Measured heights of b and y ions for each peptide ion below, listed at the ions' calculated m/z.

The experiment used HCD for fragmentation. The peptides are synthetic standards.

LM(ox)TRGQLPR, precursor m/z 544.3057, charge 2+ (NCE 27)
	175.1190;54.1 "y1"
	261.1267;30.5 "b2"
	272.1717;42.2 "y2"
	363.7221;19.8 "y6 2+"
	385.2558;12.5 "y3"
	414.2459;20.6 "y7 2+"
	518.2755;23.2 "b4"
	570.3358;35.5 "y5"
	575.2970;13.4 "b5"
	703.3556;17.1 "b6"
	816.4396;100.0 "b7"
	913.4924;16.5 "b8"

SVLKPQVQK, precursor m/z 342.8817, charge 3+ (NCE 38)
	147.1128;80.5 "y1"
	187.1077;23.6 "b2"
	275.1714;34.3 "y2"
	374.2398;70.8 "y3"
	502.2984;24.6 "y4"
	599.3511;100.0 "y5"

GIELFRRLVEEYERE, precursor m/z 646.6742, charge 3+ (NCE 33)
	148.0604;32.6 "y1"
	171.1128;100.0 "b2"
	298.6374;4.1 "y4 2+"
	300.1554;56.6 "b3"
	304.1616;86.8 "y2"
	413.2395;9.1 "b4"
	433.2041;15.0 "y3"
	436.7587;72.8 "b7 2+"
	477.2142;2.0 "y7 2+"
	493.3007;16.0 "b8 2+"
	542.8349;15.5 "b9 2+"
	596.2675;58.9 "y4"
	607.3562;63.5 "b10 2+"
	611.8068;30.7 "y9 2+"
	671.8775;84.4 "b11 2+"
	689.8573;4.9 "y10 2+"
	716.4090;6.6 "b6"
	725.3101;44.6 "y5"
	753.4092;34.0 "b12 2+"
	817.9305;81.7 "b13 2+"
	819.9335;6.2 "y12 2+"
	854.3527;37.6 "y6"
	884.4548;9.2 "y13 2+"
	953.4211;18.4 "y7"
	1066.5051;13.4 "y8"

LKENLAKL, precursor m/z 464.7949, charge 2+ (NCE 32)
	132.1019;21.9 "y1"
	242.1863;34.4 "b2"
	260.1969;67.4 "y2"
	299.6816;0.5 "b5 2+"
	331.2340;26.1 "y3"
	335.2001;0.3 "b6 2+"
	371.2289;16.1 "b3"
	399.2476;7.2 "b7 2+"
	408.2529;100.0 "y7 2+"
	444.3181;10.4 "y4"
	485.2718;11.6 "b4"
	558.3610;20.2 "y5"
	598.3559;11.6 "b5"
	669.3930;51.7 "b6"
	687.4036;92.9 "y6"
	797.4880;7.7 "b7"
	815.4985;39.6 "y7"

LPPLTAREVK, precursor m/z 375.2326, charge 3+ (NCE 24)
	147.1128;2.9 "y1"
	211.1441;11.9 "b2"
	246.1812;4.2 "y2"
	308.1969;0.4 "b3"
	352.2085;0.7 "y6 2+"
	375.2238;16.1 "y3"
	375.2371;16.1 "b7 2+"
	408.7505;1.4 "y7 2+"
	439.7584;0.6 "b8 2+"
	457.2769;100.0 "y8 2+"
	489.2926;0.3 "b9 2+"
	505.8033;47.7 "y9 2+"
	602.3621;0.7 "y5"
	703.4097;4.3 "y6"
	816.4938;1.5 "y7"
	913.5466;0.6 "y8"

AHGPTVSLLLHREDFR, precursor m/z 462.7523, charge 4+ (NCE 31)
	175.1190;8.5 "y1"
	209.1033;22.0 "b2"
	266.1248;6.8 "b3"
	287.1438;1.4 "y6 3+"
	322.1874;100.0 "y2"
	324.8385;4.9 "y7 3+"
	325.6665;4.8 "b7 2+"
	361.6826;1.4 "y5 2+"
	362.5332;5.9 "y8 3+"
	400.2279;1.5 "y9 3+"
	429.2386;6.3 "y10 3+"
	430.2121;22.3 "y6 2+"
	437.2143;1.3 "y3"
	464.2252;26.0 "b5"
	486.7541;42.7 "y7 2+"
	543.2961;59.1 "y8 2+"
	563.2936;15.5 "b6"
	599.8382;30.3 "y9 2+"
	643.3542;72.4 "y10 2+"
	650.3256;11.5 "b7"
	692.8884;8.6 "y11 2+"
	722.3580;1.5 "y5"
	743.4122;6.1 "y12 2+"
	763.4097;5.5 "b8"
	876.4938;1.7 "b9"

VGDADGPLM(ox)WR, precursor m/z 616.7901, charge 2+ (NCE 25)
	157.0972;17.1 "b2"
	175.1190;13.2 "y1"
	272.1241;60.2 "b3"
	343.1612;31.5 "b4"
	359.6889;5.3 "y5 2+"
	361.1983;40.2 "y2"
	388.1996;6.2 "y6 2+"
	445.7131;8.3 "y7 2+"
	458.1881;52.1 "b5"
	481.2317;7.7 "y8 2+"
	508.2337;20.4 "y3"
	515.2096;10.7 "b6"
	538.7451;10.4 "y9 2+"
	567.2559;15.7 "y10 2+"
	612.2624;0.7 "b7"
	621.3177;4.5 "y4"
	718.3705;52.8 "y5"
	725.3464;3.7 "b8"
	775.3920;100.0 "y6"
	872.3818;7.2 "b9"
	890.4189;62.6 "y7"
	961.4560;18.9 "y8"
	1058.4612;3.0 "b10"
	1076.4829;11.5 "y9"
	1133.5044;20.3 "y10"

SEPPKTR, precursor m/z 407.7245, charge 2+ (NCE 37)
	175.1190;20.2 "y1"
	217.0819;12.0 "b2"
	251.1608;27.7 "y4 2+"
	276.1666;6.3 "y2"
	299.6872;50.2 "y5 2+"
	404.2616;11.6 "y3"
	501.3144;100.0 "y4"
	598.3671;62.4 "y5"

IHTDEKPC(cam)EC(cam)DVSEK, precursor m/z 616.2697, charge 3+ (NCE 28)
	147.1128;8.5 "y1"
	251.1503;48.6 "b2"
	276.1554;3.5 "y2"
	352.1979;3.4 "b3"
	363.1874;4.9 "y3"
	462.2558;10.8 "y4"
	467.2249;3.7 "b4"
	562.2233;17.7 "y9 2+"
	596.2675;0.9 "b5"
	626.2708;4.6 "y10 2+"
	690.7921;18.7 "y11 2+"
	693.2767;4.8 "b11 2+"
	724.3624;2.2 "b6"
	737.3134;3.5 "y6"
	742.8109;2.9 "b12 2+"
	748.3056;10.5 "y12 2+"
	786.3268;2.5 "b13 2+"
	798.8295;100.0 "y13 2+"
	850.8481;1.1 "b14 2+"
	866.3560;2.4 "y7"
	867.3589;5.5 "y14 2+"
	1026.3867;1.3 "y8"
	1123.4395;24.5 "y9"

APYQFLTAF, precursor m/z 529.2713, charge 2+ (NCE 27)
	166.0863;100.0 "y1"
	237.1234;22.8 "y2"
	460.2191;7.4 "b4"
	607.2875;18.1 "b5"
	821.4192;13.5 "b7"
	892.4564;9.8 "b8"